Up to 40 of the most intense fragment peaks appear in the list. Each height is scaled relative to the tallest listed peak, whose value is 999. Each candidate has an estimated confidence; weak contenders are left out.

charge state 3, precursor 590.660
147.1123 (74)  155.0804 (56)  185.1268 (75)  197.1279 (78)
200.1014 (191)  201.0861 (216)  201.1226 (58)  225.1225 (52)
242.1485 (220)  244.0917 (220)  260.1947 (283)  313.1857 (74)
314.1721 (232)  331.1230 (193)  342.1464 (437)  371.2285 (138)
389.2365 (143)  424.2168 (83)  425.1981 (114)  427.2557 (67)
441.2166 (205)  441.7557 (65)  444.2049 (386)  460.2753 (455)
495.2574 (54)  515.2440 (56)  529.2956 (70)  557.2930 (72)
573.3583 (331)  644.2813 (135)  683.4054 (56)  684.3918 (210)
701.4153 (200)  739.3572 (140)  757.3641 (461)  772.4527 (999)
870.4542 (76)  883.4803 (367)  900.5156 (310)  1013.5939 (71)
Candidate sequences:
1. LSDQIAELQAQIAELK (confidence 0.99)
Molecular formula: C77H132N20O27 | Calculated monoisotopic mass: 1768.9571 Da | Share of listed intensity explained: 84% | Cleavages seen: 12 of 15 | Taxon: Homo sapiens | Observed mass: 1768.958 Da | Stretches of unproven order: L1-S2, D3-Q4, A6-E7
Assignments:
147.1123 (74)[y1]  155.0804 (56)[?]  185.1268 (75)[int IA]  197.1279 (78)[?]
200.1014 (191)[int QA]  201.0861 (216)[int AE]  201.1226 (58)[b2]  225.1225 (52)[?]
242.1485 (220)[int QI]  244.0917 (220)[int DQ]  260.1947 (283)[y2]  313.1857 (74)[int QIA]
314.1721 (232)[int IAE]  331.1230 (193)[int SDQ]  342.1464 (437)[?]  371.2285 (138)[y3-H2O]
389.2365 (143)[y3]  424.2168 (83)[?]  425.1981 (114)[?]  427.2557 (67)[int IAEL]
441.2166 (205)[?]  441.7557 (65)[y8-H2O++]  444.2049 (386)[b4]  460.2753 (455)[y4]
495.2574 (54)[?]  515.2440 (56)[?]  529.2956 (70)[a5]  557.2930 (72)[b5]
573.3583 (331)[y5]  644.2813 (135)[?]  683.4054 (56)[y6-H2O]  684.3918 (210)[y6-NH3]
701.4153 (200)[y6]  739.3572 (140)[b7-H2O]  757.3641 (461)[b7]  772.4527 (999)[y7]
870.4542 (76)[b8]  883.4803 (367)[y8-NH3]  900.5156 (310)[y8]  1013.5939 (71)[y9]

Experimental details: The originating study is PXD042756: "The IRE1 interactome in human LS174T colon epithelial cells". Taxonomy: Homo sapiens. The sample: strain: LS174T; material: colon epithelial cell line. For digestion, trypsin was used. Instrument of acquisition: Q Exactive. Fragments with a clear isotope pattern were recalculated as singly charged ions.